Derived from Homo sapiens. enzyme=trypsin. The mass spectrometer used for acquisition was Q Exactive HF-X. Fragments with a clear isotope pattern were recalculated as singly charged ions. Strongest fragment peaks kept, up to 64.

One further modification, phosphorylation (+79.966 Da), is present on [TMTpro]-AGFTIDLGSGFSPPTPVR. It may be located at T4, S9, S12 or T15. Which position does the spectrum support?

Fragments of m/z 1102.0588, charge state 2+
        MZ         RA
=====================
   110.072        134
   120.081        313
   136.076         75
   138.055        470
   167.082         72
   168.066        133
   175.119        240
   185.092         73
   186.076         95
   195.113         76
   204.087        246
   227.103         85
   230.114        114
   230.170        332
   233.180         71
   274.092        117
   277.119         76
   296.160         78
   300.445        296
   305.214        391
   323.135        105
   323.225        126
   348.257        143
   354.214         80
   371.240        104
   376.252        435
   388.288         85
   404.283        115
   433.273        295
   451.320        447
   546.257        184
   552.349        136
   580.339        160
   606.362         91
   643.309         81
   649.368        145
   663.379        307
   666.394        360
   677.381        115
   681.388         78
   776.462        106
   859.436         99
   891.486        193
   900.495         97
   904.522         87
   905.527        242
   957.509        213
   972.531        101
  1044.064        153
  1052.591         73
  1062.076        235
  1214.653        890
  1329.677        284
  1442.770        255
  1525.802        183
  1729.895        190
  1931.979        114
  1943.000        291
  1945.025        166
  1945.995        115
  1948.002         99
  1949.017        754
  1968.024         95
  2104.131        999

The modification sits at T4, so the peptide is [TMTpro]-AGFT[Phospho]IDLGSGFSPPTPVR. Ion(s) y12 at 1214.653, y13 at 1329.677 and y14 at 1442.770: match for T4, no match for S9. The signal assigned to y12 at 1214.653, y13 at 1329.677 and y14 at 1442.770 is compatible with T4 and not with S12. Checked against y6 at 666.394, y12 at 1214.653 and y13 at 1329.677: T4 fits, no fit for T15.

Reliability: almost certain, 99%
Peak labels: 1214.653 is y12, 376.252 is b1, 305.214 is tag ion, 666.394 is y6, 120.081 is imm(F), 663.379 is b4-H3PO4, 433.273 is b2, 1329.677 is y13, 1442.770 is y14, 175.119 is y1, 957.509 is y9, 891.486 is b6-H3PO4, 1729.895 is y17-H3PO4, 1525.802 is y15-H3PO4, 580.339 is b3, 649.368 is y6-NH3, 348.257 is a1, 552.349 is a3, 776.462 is b5-H3PO4, 371.240 is y3, 900.495 is y8, 354.214 is y3-NH3, 296.160 is internal PPT